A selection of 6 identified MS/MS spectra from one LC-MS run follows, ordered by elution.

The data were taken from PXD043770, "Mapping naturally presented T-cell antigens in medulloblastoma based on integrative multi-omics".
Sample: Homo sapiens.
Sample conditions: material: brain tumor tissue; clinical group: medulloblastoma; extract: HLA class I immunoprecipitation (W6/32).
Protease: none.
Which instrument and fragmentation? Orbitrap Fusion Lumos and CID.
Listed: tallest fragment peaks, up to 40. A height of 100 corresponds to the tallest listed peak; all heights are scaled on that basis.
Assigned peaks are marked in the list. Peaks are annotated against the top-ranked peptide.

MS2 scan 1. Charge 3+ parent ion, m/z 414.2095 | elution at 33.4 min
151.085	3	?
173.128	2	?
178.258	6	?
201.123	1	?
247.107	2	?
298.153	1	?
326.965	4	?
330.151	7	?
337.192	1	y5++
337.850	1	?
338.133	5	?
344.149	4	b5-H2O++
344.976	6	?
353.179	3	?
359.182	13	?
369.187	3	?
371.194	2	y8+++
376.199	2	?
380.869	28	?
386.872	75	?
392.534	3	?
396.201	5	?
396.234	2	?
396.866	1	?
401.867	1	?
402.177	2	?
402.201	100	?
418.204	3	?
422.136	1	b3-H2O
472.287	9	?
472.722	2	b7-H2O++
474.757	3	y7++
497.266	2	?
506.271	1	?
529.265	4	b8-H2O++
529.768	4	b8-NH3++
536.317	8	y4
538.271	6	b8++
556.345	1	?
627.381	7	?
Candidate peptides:
#1 EYM(+15.99)KHTRLF [probable, 90%]
Modified residues: oxidation on M3

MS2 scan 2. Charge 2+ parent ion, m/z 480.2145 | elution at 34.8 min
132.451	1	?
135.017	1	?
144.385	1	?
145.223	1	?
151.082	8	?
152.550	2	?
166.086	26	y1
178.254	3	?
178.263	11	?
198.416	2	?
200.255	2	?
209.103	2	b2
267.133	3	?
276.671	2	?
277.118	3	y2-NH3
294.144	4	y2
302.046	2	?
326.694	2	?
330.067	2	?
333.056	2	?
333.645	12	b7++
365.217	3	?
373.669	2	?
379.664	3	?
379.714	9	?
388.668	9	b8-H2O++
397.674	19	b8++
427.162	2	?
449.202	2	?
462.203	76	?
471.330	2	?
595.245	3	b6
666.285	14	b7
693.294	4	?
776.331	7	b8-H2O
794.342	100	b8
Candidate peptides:
#1 HAVGDDAQF [secure, 98%]
Modified residues: none

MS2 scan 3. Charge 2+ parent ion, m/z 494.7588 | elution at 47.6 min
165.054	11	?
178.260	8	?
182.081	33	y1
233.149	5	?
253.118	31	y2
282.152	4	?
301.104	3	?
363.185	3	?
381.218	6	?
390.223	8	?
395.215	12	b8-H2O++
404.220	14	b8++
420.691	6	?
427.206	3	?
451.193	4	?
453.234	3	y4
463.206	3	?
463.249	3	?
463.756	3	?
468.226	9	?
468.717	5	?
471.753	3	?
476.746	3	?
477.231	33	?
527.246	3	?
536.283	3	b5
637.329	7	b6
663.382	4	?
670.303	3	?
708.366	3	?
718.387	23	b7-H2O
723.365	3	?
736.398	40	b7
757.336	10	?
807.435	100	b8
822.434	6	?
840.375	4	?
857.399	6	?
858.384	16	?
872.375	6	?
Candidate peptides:
#1 AVHDITVAY [secure, 99%]
Modified residues: none

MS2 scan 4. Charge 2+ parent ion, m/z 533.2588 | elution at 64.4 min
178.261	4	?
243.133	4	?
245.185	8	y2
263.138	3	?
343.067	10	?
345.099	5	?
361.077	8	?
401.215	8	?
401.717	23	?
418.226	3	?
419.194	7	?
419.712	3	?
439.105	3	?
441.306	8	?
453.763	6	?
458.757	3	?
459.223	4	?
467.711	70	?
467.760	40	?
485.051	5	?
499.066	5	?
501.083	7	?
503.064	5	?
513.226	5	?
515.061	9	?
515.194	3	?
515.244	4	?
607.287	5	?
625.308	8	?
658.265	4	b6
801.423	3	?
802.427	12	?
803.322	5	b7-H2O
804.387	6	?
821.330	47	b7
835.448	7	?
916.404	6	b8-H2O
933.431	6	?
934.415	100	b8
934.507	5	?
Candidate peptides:
#1 NPETDTYIL [probable, 90%]
Modified residues: none

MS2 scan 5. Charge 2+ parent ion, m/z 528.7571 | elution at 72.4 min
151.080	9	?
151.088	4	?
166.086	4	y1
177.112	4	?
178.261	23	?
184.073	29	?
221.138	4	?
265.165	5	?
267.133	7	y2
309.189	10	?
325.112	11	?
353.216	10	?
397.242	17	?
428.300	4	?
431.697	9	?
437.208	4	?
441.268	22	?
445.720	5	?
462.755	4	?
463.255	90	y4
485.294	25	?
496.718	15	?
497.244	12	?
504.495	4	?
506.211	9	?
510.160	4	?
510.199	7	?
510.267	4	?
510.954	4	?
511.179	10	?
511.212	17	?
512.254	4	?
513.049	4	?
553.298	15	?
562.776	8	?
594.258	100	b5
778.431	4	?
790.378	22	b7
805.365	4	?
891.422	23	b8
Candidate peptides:
#1 IFEGM(+15.99)PVTF [probable, 85%]
#2 PFSFDPVTF [outside chance, 5%]
The evidence is split between these peptides.
Modified residues: oxidation on M5

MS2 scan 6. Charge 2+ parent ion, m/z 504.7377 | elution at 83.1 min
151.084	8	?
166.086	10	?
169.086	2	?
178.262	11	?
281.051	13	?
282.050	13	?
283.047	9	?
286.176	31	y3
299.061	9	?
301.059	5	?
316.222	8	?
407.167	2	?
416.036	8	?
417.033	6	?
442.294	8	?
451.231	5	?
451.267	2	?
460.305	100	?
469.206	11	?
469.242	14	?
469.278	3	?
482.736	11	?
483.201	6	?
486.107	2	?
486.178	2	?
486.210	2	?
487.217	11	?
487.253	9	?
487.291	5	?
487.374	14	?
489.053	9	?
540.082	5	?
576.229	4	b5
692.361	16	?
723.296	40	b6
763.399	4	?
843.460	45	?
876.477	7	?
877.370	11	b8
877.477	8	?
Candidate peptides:
#1 FPDTDFPGL [probable, 90%]
Modified residues: none